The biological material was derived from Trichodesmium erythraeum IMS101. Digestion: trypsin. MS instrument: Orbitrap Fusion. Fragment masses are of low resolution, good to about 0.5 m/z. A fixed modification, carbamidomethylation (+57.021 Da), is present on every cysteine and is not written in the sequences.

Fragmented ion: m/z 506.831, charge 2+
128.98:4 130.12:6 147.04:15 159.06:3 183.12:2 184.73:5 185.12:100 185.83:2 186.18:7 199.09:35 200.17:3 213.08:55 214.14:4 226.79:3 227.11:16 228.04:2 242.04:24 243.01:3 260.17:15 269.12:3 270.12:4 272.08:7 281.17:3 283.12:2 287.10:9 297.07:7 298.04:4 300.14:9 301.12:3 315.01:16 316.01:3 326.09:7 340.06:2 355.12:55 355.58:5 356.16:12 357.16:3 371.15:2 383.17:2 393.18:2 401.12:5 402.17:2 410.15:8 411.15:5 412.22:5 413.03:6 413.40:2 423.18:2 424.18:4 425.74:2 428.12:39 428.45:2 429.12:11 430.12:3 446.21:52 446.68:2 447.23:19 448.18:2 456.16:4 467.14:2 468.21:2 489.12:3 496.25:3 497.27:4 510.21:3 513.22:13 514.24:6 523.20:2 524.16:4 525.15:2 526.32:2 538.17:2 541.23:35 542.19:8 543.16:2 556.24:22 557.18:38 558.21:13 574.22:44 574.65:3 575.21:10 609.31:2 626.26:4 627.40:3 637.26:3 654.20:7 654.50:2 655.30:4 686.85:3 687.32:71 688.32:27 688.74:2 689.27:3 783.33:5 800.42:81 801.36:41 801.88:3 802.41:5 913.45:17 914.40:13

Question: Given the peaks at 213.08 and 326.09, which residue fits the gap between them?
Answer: Taking the difference yields 113.01, in agreement with leucine or isoleucine (L/I), residue mass 113.08.

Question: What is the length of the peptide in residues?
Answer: The peptide is 8 residues long.

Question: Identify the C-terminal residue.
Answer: It is lysine (K).

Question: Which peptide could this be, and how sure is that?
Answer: VLIIQWLK
How sure: 99%
Not ruled out: none found

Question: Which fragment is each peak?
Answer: 147.04: y1; 159.06: Imm-W; 185.12: a2; 213.08: b2; 242.04: y2-H2O; 260.17: y2; 326.09: b3; 428.12: y3-H2O; 446.21: y3; 556.24: y4-H2O; 574.22: y4; 687.32: y5; 688.32: y5 13C; 800.42: y6; 801.36: y6 13C; 913.45: y7

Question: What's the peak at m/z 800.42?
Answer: m/z 800.42: y6, the last 6 residues (IIQWLK), charge 1+.